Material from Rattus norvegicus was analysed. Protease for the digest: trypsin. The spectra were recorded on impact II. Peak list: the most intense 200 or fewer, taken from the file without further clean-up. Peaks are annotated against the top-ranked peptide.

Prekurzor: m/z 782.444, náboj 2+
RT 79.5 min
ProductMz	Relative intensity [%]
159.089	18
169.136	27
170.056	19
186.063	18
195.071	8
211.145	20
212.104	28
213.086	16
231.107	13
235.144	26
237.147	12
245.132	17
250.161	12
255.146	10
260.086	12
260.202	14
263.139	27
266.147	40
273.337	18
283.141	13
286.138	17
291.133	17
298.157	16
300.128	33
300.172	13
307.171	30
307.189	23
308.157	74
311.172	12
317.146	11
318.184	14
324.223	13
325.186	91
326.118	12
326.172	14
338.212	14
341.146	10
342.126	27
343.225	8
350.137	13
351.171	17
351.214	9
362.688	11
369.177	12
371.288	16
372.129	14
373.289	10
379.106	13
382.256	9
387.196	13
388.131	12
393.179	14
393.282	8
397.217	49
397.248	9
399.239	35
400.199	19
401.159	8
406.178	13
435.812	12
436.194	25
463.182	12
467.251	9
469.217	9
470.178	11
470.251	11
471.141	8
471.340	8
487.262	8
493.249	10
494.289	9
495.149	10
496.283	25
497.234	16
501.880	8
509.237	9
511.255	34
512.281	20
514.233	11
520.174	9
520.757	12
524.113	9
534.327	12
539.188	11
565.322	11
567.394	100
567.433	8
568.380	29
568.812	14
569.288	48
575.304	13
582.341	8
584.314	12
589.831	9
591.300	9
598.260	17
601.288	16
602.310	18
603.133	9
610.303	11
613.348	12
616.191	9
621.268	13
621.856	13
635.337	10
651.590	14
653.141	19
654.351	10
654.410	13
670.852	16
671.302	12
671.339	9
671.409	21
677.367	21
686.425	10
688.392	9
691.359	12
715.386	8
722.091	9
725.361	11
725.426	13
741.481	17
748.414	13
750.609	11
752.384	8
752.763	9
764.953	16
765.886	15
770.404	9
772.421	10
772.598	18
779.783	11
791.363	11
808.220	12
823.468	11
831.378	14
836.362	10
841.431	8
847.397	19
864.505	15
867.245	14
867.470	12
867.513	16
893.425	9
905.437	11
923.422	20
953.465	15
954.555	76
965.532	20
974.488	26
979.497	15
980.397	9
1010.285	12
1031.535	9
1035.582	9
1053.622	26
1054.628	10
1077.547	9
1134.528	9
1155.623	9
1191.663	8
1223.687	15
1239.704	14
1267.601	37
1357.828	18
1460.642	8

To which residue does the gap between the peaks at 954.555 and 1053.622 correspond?
The spacing of 99.067 matches valine (V), whose residue mass is 99.068.

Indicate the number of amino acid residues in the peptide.
A total of 14 residues.

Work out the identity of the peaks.
159.089: immonium W, 212.104: b2, 307.171: b3-H2O, 308.157: b3-NH3, 325.186: b3, 369.177: internal SSPP, 399.239: internal LWV, 400.199: internal WVN, 493.249: b4-H2O, 511.255: b4, 567.394: y5, 654.410: y6, 725.426: y13²⁺, 954.555: y9, 979.497: b9-H2O, 1053.622: y10, 1054.628: y10 isotope, 1077.547: b10-NH3, 1239.704: y11

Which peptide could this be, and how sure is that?
NPLWVNVSSPPLLK 0.99

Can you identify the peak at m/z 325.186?
The identity of the m/z 325.186 peak is b3: the first 3 residues (NPL), charge 1+.

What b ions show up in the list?
b2, b3 and b4.

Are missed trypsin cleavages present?
None were missed.